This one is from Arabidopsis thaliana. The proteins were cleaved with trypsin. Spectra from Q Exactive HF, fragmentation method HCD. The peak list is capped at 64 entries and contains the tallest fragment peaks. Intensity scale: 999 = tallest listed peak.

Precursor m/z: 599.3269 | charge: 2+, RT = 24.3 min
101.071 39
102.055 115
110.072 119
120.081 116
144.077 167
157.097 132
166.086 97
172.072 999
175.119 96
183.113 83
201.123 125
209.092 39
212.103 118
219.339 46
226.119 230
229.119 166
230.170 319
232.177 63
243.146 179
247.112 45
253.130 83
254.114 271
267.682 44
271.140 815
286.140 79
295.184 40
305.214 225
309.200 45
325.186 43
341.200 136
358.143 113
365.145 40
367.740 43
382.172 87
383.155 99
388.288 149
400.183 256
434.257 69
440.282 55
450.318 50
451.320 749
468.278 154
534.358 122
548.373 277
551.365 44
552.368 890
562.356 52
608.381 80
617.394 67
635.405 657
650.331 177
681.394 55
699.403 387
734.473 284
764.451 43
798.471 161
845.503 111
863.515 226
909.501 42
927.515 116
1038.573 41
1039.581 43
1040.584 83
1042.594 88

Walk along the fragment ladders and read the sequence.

Precursor (2+) at m/z 599.3269: neutral mass 1196.639 Da.

The y-ion series, read from the C-terminus, with a start of 19.018 (water plus a proton):
y1 451.320: +432.302 = K(+304.21)
y2 552.368: +101.048 = T
y3 699.403: +147.035 = M(+15.99)
y4 798.471: +99.068 = V
y5 927.515: +129.044 = E
Going from the last y ion to the whole peptide (MH+): 270.13 = perhaps N + R (order unknown)

The b-ion series, read from the N-terminus, with a start of 1.007 (one proton):
b2 172.072: +171.065 = perhaps G + N (order unknown)
b3 271.140: +99.068 = V
b4 400.183: +129.043 = E

Together the steps give [gap 171.065]VEVM(ox)TK(tmtpro), with each open stretch written as its mass.

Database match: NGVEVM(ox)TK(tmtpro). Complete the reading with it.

171.065 Da is NG, whose residues add up to 171.064.
Whole peptide: calculated 1196.640 Da, measured 1196.639.

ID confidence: 99%
Fragment assignments: y1 = 451.320 | y2 = 552.368 | y3 = 699.403 | y4 = 798.471 | y5 = 927.515 | b2 = 172.072 | b3 = 271.140 | b4 = 400.183 | y2-18 = 534.358 | y3-64 = 635.405 | y3-18 = 681.394 | y4-64 = 734.473 | y5-64 = 863.515 | y5-18 = 909.501 | b3-18 = 253.130 | b3-17 = 254.114 | b4-18 = 382.172 | b4-17 = 383.155 | a2 = 144.077 | a3 = 243.146 | internal GV = 157.097 | internal VE-28 = 201.123 | internal VE = 229.119 | internal VM(ox) = 247.112 | internal GVE = 286.140 | immonium E = 102.055 | intact tag = 305.214